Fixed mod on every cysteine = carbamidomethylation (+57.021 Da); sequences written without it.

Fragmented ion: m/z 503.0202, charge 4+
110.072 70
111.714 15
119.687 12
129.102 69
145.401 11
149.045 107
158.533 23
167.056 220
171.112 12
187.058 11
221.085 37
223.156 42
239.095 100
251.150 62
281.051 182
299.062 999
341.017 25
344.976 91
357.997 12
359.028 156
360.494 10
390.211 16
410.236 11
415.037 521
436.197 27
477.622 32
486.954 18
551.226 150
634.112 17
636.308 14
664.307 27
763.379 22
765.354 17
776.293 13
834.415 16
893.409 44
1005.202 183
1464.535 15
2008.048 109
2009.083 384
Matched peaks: 436.20 (y3 +TCR); 551.23 (y4 +D); 664.31 (y5 +L); 763.38 (y6 +V); 834.42 (y7 +A); 251.15 (b2 +HI); 486.95 (b13^3); 223.16 (a2); 110.07 (imm H)
Peptide: HIITSKTEHKAVLDTCR (very likely, 90%)
Formula: C85H145N27O27S
Error: -0.3 ppm
Cleavages seen: 6 of 16
Measured neutral mass: 2008.052 Da
Residues whose order the peaks leave open: H1-I2, I3-K10, T15-R17

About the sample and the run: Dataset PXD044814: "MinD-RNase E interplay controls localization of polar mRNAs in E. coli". Species: Escherichia coli. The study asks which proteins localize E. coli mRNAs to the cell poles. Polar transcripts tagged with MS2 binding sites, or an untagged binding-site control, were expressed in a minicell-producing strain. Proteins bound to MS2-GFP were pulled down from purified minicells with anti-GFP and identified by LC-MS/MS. Sample conditions: strain: chi1488 (minicell-producing); material: minicells (cell poles); extract: anti-GFP pull-down of MS2-GFP-bound RNA, on-bead tryptic digest. Digestion was done with trypsin. Instrument for these spectra: Q Exactive Plus. Charge deconvolution was applied to those fragments whose charge was readable.